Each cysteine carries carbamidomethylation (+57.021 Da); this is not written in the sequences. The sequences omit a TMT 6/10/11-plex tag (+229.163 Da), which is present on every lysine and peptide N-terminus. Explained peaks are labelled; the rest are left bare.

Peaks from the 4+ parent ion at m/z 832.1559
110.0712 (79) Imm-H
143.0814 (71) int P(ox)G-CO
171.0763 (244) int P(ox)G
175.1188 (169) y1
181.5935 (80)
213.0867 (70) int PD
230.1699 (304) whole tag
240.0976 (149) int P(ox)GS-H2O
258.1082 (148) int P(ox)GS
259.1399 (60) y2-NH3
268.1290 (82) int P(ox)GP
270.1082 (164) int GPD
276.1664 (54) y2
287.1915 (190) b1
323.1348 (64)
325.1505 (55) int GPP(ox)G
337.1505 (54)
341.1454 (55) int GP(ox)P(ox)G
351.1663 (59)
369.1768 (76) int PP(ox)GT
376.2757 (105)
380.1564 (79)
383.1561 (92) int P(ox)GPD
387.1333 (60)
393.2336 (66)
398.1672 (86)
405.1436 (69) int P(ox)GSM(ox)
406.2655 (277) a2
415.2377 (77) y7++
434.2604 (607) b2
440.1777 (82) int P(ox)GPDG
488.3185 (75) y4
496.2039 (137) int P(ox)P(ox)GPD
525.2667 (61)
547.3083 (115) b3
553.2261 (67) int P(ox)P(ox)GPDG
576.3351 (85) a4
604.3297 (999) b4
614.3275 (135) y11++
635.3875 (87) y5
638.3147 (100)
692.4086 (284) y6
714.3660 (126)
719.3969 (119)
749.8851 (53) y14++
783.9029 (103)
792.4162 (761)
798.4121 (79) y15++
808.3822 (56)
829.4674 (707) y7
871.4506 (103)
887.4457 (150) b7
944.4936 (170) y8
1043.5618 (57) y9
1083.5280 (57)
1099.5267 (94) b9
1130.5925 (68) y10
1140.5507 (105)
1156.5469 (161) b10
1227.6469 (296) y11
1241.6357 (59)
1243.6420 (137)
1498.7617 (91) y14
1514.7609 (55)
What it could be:
1) GFP(ox)GP(ox)P(ox)GPDGLP(ox)GSM(ox)GPP(ox)GTPSVDHGFLVTR | 50%
2) GFP(ox)GPP(ox)GP(ox)DGLP(ox)GSM(ox)GPP(ox)GTPSVDHGFLVTR | 20%
Observed mass: 3324.594 Da

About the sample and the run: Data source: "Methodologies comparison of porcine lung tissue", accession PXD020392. The sample analysed here came from Sus scrofa domesticus. Recorded for this sample: material: lung tissue; tmt mix: control and hydrogen sulfide inhalation lung samples; fraction: fraction 4. Peptides were generated by digestion with trypsin. The fragmentation method was HCD, and the measurements were made on Orbitrap Fusion Lumos.